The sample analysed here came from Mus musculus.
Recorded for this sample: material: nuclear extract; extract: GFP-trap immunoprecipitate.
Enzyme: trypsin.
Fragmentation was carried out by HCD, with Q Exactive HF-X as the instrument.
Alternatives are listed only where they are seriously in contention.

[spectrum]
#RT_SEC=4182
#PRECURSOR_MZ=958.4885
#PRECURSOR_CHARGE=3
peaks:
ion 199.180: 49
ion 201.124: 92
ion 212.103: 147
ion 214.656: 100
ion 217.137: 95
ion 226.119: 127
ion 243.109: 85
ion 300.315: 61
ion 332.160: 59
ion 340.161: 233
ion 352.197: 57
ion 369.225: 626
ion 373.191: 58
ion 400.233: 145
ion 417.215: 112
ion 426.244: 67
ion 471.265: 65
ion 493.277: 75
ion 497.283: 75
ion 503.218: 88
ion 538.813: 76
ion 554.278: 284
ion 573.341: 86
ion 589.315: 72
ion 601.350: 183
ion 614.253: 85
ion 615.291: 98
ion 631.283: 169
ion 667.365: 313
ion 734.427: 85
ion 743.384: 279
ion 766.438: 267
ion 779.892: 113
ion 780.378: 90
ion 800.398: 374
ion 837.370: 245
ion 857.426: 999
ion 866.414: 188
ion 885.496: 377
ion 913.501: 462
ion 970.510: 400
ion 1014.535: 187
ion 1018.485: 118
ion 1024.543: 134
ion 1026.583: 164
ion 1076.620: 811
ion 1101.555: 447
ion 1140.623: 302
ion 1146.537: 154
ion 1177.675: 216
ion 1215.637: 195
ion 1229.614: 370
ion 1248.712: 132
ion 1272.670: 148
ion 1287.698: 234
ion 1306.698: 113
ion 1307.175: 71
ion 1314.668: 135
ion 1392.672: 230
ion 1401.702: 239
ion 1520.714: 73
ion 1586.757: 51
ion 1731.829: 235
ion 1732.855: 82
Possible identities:
  VTMLRPKEDENSWFNLFVIHQNR [confident]
Theoretical neutral mass: 2872.4443 Da | Precursor error: -0.2 ppm | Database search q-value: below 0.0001 | Protein: Double-strand break repair protein MRE11 (Mre11, Q61216) | Position in protein: 198-220 | Organism: Mus musculus | Neutral mass: 2872.444 Da | Order not fixed by the main ion series: V1-T2, L4-R5, P6-W13, Q21-R23
Assignments: 201.124 b2 | 332.160 b3 | 417.215 y3 | 554.278 y4 | 601.350 b5 | 667.365 y5 | 766.438 y6 | 913.501 y7 | 1026.583 y8 | 1140.623 y9 | 1287.698 y10 | 1586.757 b13
Further peaks fit a co-eluting peptide: HELLLGAAGAGPGAGPQQATPGALLQAGPPR, charge 3, m/z 958.52; its peaks: 369.225 y3 | 426.244 y4 | 493.277 b4 | 497.283 y5 | 1076.620 y11 | 1177.675 y12 | 1248.712 y13 | 1272.670 b15